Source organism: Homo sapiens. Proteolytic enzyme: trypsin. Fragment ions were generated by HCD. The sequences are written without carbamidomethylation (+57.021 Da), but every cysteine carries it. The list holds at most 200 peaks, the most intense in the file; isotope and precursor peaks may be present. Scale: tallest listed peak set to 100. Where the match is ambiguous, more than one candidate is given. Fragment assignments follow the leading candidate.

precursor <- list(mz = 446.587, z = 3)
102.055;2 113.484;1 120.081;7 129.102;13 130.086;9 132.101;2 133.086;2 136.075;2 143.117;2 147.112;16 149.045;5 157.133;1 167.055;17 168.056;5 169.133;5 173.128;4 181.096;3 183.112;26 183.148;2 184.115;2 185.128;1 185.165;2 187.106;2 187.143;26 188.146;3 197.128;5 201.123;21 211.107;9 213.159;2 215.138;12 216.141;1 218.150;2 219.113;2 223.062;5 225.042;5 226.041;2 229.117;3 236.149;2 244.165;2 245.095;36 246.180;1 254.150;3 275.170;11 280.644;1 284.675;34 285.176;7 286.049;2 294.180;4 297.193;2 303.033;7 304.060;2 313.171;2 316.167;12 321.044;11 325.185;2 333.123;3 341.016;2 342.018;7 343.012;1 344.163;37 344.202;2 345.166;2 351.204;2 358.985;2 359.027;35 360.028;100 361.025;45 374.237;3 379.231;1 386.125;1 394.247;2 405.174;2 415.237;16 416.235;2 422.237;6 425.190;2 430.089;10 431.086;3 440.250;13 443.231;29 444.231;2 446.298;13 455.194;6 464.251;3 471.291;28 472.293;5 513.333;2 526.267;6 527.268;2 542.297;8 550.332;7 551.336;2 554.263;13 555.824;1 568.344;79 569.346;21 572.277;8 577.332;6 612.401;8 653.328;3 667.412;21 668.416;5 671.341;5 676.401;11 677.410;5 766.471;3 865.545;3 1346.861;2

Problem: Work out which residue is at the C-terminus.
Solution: Lysine (K).

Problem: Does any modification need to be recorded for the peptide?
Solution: Yes: oxidation on M4.

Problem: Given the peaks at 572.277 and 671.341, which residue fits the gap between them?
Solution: The residue mass of valine (V) is 99.068, which matches the gap of 99.064.

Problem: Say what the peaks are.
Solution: {"102.055": "a1", "129.102": "y1-H2O", "130.086": "y1-NH3", "147.112": "y1", "201.123": "a2", "211.107": "b2-H2O", "218.150": "y2", "229.117": "b2", "236.149": "y5++", "254.150": "PVG internal", "275.170": "y3", "284.675": "y6++", "285.176": "y6++ 13C", "294.180": "VPP internal", "325.185": "PVGA internal", "344.163": "VPM[+15.9949] internal", "345.166": "VPM[+15.9949] internal 13C", "351.204": "PPVG internal", "374.237": "y4", "422.237": "PPVGA internal", "443.231": "VPM[+15.9949]V internal", "444.231": "VPM[+15.9949]V internal 13C", "455.194": "b4-H2O", "471.291": "y5", "472.293": "y5 13C", "542.297": "PM[+15.9949]VVV internal", "554.263": "b5-H2O", "568.344": "y6", "569.346": "y6 13C", "572.277": "b5", "653.328": "b6-H2O", "667.412": "y7", "668.416": "y7 13C", "671.341": "b6", "865.545": "y9"}

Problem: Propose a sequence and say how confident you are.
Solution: {"EVPM[+15.9949]VVVPPVGAK": "confident, 99%"}

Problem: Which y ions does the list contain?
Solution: y1, y2, y3, y4, y5, y6, y7 and y9.